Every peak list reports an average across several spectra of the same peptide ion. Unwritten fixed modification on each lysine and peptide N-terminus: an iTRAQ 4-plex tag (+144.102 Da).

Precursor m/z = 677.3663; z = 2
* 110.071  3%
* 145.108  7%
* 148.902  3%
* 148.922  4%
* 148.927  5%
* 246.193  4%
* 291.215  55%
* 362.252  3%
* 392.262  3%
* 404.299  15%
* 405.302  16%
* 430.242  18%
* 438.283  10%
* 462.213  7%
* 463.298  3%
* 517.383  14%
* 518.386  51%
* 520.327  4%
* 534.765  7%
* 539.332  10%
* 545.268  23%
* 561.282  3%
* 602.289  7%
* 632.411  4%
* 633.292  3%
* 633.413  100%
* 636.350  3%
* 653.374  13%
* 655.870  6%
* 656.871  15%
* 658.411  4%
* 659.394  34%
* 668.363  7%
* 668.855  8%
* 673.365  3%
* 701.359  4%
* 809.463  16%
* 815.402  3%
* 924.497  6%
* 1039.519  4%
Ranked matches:
1. AVDDGVNTFK, firm, 99%
Modifications: only the fixed ones
Chemical formula: C54[13C]6H96N14[15N]2O19
Bonds covered: 8 of 9
Order taken from the database: A1-V2
Peak assignments:
  145.108 cleaved tag
  291.215 y1
  430.242 b3
  438.283 y2
  539.332 y3
  545.268 b4
  561.282 y9-17^2
  602.289 b5
  636.350 y4-17
  653.374 y4
  668.363 precursor-18^2
  668.855 precursor-17^2
  673.365 a6
  701.359 b6
  809.463 y6
  815.402 b7
  924.497 y7
  1039.519 y8

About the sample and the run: Species of origin: Plasmodium falciparum. Fragmentation: HCD.